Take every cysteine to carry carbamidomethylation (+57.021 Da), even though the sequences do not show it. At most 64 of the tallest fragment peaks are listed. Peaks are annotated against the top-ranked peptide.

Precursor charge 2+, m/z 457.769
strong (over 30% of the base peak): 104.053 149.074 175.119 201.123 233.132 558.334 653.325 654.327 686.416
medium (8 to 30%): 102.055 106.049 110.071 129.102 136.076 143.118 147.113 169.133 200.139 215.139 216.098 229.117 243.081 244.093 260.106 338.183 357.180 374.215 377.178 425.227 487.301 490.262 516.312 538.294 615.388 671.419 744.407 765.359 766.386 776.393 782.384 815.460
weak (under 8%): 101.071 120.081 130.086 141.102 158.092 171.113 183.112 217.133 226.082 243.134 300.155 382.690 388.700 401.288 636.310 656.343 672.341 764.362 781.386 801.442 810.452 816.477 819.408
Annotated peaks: y1 +K = 147.113, y5 = 516.312, y7 +AV = 686.416, y8 +E = 815.460, b2 +VE = 229.117, b3 +A = 300.155, y1-H2O = 129.102, y1-NH3 = 130.086, a2 = 201.123, imm. E = 102.055
Putative peptide: VEAVNAALK
Confidence in the match: 95%
Chemical formula: C40H71N11O13
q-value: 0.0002
Precursor neutral mass: 913.523 Da
Looks chimeric with: MQYLSDR, charge 2, m/z 456.72; its peaks: y1 = 175.119, b2 = 260.106, y3 = 377.178, y4 = 490.262, y5 = 653.325, y6 = 781.386

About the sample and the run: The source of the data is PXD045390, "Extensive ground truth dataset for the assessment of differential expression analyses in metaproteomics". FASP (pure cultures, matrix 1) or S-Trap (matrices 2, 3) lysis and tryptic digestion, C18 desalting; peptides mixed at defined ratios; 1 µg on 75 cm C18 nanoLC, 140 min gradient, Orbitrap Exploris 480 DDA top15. Proteins were subjected to digestion with trypsin. Instrument used: Orbitrap Exploris 480. Fragmentation used: HCD.